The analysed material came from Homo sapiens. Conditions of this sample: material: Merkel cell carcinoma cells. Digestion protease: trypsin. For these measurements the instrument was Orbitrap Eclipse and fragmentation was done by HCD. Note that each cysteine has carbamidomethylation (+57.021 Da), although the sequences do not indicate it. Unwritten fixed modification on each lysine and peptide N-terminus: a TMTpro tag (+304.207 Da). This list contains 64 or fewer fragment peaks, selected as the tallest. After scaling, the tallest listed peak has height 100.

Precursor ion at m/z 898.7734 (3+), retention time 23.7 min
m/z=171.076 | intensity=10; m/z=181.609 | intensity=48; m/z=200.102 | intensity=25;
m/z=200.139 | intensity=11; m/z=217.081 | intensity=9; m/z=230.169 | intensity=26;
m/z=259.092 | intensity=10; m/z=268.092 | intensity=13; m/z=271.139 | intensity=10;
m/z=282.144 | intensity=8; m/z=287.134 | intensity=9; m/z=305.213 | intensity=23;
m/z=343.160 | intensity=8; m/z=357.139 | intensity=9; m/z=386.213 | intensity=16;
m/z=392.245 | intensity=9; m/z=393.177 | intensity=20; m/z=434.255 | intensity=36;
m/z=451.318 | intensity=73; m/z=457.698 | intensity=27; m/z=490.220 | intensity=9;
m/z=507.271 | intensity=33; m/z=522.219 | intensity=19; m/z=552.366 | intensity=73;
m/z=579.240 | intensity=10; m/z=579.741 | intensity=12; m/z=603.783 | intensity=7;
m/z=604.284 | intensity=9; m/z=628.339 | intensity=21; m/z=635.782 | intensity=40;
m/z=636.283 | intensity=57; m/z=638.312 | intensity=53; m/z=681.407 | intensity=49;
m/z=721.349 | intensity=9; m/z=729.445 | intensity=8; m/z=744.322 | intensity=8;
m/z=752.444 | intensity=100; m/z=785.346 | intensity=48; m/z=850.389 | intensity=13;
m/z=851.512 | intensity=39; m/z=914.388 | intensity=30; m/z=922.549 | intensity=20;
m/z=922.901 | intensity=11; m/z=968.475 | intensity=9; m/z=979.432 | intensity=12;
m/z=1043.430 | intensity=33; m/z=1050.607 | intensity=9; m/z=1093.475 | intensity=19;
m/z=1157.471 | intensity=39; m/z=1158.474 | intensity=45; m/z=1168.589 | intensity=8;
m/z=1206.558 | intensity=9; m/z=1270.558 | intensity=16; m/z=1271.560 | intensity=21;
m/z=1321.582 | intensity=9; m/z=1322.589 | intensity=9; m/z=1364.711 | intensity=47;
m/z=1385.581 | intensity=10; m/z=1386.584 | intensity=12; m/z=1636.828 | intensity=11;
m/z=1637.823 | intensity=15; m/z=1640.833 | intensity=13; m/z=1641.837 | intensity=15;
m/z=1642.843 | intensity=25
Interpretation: SDMM(ox)EENIDTSAQAVAETK
Assignment confidence: very strong
Mods: oxidation on M4
Calculated monoisotopic mass: 2693.3021 Da
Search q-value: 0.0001
Protein: High mobility group nucleosome-binding domain-containing protein 5 (HMGN5, P82970)
Location: 49-67
Assigned peaks: 200.102: int(AQ) | 217.081: int(DT) | 259.092: int(EE) | 271.139: int(AQA) | 287.134: int(SAQ) | 305.213: cleaved tag | 343.160: int(NID) | 392.245: b1 | 451.318: y1 | 507.271: b2 | 552.366: y2 | 638.312: b3 | 681.407: y3 | 721.349: b4-CH4SO | 752.444: y4 | 785.346: b4 | 850.389: b5-CH4SO | 851.512: y5 | 914.388: b5 | 922.549: y6 | 979.432: b6-CH4SO | 1043.430: b6 | 1050.607: y7 | 1093.475: b7-CH4SO | 1157.471: b7 | 1158.474: b7 isotope | 1206.558: b8-CH4SO | 1270.558: b8 | 1271.560: b8 isotope | 1321.582: b9-CH4SO | 1322.589: b9-CH4SO isotope | 1385.581: b9 | 1386.584: b9 isotope